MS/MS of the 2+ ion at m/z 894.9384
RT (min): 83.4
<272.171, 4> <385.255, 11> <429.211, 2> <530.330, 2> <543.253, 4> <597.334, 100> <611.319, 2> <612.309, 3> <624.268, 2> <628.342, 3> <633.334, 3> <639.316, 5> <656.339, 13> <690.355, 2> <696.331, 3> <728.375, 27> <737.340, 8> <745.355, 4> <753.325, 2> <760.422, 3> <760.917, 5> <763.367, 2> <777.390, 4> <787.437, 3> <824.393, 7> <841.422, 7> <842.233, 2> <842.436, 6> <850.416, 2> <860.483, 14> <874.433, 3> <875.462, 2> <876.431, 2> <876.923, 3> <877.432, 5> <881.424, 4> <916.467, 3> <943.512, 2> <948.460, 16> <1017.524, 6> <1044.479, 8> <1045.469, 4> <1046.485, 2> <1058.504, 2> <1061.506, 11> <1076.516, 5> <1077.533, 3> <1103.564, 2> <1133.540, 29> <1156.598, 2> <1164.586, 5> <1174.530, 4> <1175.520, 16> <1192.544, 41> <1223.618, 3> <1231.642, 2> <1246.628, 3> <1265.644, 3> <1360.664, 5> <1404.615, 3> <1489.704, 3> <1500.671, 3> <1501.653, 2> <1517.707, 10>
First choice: IWENIGQGYMPDLPR
Conf.: 0.99
Formula: C81H121N21O23S
Theoretical neutral mass: 1787.8665 Da
Mass error: -2.4 ppm
Bond coverage: 10 of 14
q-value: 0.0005
Order taken from the database: I1-W2, G8-Y9, P11-D12, P14-R15
Peak identities:
m/z 272.171: y(2)
m/z 385.255: y(3)
m/z 429.211: b(3)
m/z 543.253: b(4)
m/z 597.334: y(5)
m/z 628.342: a(5)
m/z 639.316: b(5)-NH3
m/z 656.339: b(5)
m/z 696.331: b(6)-NH3
m/z 728.375: y(6)
m/z 745.355: y(13)²⁺
m/z 824.393: b(7)-NH3
m/z 841.422: b(7)
m/z 948.460: y(8)
m/z 1044.479: b(9)-NH3
m/z 1058.504: y(9)-H2O
m/z 1061.506: b(9)
m/z 1076.516: y(9)
m/z 1133.540: y(10)
m/z 1174.530: b(10)-H2O
m/z 1175.520: b(10)-NH3
m/z 1192.544: b(10)
m/z 1246.628: y(11)
m/z 1360.664: y(12)
m/z 1404.615: b(12)
m/z 1489.704: y(13)
m/z 1500.671: b(13)-NH3
m/z 1517.707: b(13)

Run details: Conditions of this sample: organism: acid mine drainage microbial community; material: biofilm; time: time point 0; setting: laboratory bioreactor, 40 °C, aerobic. Cleaved with trypsin. The instrument in this experiment was LTQ Orbitrap Velos; ions were fragmented by CID.